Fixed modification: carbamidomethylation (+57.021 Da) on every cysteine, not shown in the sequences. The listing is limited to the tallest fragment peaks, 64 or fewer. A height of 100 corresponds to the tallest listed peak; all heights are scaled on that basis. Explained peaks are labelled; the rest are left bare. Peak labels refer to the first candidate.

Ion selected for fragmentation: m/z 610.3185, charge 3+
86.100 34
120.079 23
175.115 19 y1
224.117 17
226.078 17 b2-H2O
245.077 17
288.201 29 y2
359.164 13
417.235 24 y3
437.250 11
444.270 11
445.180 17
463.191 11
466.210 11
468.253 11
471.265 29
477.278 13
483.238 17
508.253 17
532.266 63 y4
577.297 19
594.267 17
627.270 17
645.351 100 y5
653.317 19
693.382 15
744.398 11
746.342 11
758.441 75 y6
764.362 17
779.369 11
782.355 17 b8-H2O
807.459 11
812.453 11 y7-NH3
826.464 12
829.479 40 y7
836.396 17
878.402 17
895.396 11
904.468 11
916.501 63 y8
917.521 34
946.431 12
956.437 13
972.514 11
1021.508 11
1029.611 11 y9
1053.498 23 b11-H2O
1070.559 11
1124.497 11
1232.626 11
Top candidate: ENGPTLSTISALLDELR
Posterior probability: 90%
Other candidates: -
Modified residues: none | Elemental formula: C78H133N21O29 | Explained intensity: 46% | Bonds covered: 9 of 16 | Species: Homo sapiens | Neutral mass: 1827.934 Da | Order not fixed by the main ion series: E1-T8

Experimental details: Sample species: Homo sapiens. Enzymatic digestion was performed using trypsin. Measured on TripleTOF 5600.